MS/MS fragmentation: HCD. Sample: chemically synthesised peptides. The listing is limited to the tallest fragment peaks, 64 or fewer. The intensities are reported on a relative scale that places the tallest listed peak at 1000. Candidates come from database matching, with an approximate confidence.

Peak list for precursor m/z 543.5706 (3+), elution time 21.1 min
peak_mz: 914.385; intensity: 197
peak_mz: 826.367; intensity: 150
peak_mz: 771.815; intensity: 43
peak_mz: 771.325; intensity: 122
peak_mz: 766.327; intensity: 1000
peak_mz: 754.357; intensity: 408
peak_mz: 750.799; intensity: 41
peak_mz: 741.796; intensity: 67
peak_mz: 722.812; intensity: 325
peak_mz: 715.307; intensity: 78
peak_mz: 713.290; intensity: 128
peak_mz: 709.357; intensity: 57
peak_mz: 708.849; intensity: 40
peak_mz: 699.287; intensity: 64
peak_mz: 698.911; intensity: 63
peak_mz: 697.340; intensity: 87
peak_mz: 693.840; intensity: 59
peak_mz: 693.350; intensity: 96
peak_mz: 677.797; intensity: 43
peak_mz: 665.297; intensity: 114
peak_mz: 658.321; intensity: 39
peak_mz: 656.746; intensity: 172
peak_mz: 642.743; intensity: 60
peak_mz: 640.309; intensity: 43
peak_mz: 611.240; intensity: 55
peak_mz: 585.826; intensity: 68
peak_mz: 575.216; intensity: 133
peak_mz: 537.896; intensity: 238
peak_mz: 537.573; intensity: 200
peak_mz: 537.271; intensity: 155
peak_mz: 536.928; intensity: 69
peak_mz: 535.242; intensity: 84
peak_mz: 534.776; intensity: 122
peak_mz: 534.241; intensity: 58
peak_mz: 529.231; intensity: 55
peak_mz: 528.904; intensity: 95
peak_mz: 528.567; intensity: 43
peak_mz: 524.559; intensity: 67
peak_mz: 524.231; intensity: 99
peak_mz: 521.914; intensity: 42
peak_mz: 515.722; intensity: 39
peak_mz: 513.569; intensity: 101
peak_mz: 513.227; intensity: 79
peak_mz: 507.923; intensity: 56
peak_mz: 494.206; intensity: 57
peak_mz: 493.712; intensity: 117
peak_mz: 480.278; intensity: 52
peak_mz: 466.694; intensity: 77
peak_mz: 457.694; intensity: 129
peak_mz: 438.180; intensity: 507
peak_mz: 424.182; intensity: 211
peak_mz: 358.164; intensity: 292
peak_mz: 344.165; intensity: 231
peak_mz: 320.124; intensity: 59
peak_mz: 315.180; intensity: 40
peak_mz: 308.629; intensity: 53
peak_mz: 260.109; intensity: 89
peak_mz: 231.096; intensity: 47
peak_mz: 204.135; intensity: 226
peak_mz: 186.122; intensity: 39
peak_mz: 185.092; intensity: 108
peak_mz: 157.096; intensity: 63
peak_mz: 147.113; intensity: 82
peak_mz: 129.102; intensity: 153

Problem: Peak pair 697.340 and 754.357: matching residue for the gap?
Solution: Gap of 57.017 observed, consistent with residue mass 57.021 for glycine (G).

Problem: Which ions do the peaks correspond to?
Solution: 147.113 [y1 +K], 204.135 [y2 +G], 480.278 [y4 +YL], 640.309 [y5 +C[Carbamidomethyl]], 697.340 [y6 +G], 754.357 [y7 +G], 914.385 [y8 +C[Carbamidomethyl]], 457.694 [y8^2+], 665.297 [y11^2+ +RC[Carbamidomethyl]V], 722.812 [y12^2+ +D], 766.327 [y13^2+ +S], 185.092 [b2 +PS], 308.629 [b5^2+ +DRC[Carbamidomethyl]], 358.164 [b6^2+ +V], 438.180 [b7^2+ +C[Carbamidomethyl]], 466.694 [b8^2+ +G], 575.216 [b10^2+ +GC[Carbamidomethyl]], 656.746 [b11^2+ +Y], 713.290 [b12^2+ +L], 741.796 [b13^2+ +G], 129.102 [y1-H2O], 186.122 [y2-H2O], 157.096 [a2], 537.573 [parent-H2O^3+], 537.896 [parent-NH3^3+], 260.109 [int(C[Carbamidomethyl]V)], 494.206 [int(GC[Carbamidomethyl]YL)]

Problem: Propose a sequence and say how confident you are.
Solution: PSDRC[Carbamidomethyl]VC[Carbamidomethyl]GGC[Carbamidomethyl]YLGK 99%

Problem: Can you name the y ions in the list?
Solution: y1, y2, y4, y5, y6, y7, y8, y11, y12 and y13.